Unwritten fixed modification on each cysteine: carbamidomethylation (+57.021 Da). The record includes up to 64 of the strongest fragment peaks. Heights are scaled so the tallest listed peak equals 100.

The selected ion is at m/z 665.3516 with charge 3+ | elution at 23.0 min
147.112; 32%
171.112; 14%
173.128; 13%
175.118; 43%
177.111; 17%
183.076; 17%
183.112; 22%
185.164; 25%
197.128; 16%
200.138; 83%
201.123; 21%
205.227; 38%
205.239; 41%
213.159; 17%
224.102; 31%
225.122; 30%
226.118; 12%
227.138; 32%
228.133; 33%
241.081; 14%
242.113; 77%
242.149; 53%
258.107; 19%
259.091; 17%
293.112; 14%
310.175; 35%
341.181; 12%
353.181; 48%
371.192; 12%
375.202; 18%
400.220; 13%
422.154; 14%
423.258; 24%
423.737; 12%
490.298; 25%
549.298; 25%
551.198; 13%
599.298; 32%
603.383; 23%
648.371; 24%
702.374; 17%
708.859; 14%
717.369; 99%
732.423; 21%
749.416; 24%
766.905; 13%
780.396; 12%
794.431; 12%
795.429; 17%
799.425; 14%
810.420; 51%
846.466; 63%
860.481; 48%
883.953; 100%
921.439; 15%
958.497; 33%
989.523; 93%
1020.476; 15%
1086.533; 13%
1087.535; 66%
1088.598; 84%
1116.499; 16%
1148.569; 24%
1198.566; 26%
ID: NLFSVPGAPDKPTVSSVTR with a sodium ion in place of a proton (+21.982 Da) (unlocalised)
ID confidence: fairly high
Other possibilities: nothing close
Organism: Mus musculus
Identified fragments: 175.118 y1; 200.138 a2; 226.118 int PGA; 228.133 b2; 341.181 int SVPG; 375.202 b3; 423.737 y8²⁺; 549.298 y5; 648.371 y6; 708.859 y14-NH3²⁺; 717.369 y14²⁺; 749.416 y7; 846.466 y8; 883.953 y17²⁺; 1020.476 b10; 1148.569 b11

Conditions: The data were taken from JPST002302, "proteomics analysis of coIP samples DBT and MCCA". The origin of the sample is Mus musculus. Conditions of this sample: genotype: wild type; treatment: anti-MCCA antibody pull-down. The protein sample was treated with trypsin for digestion. Acquisition details: instrument Q Exactive, fragmentation HCD.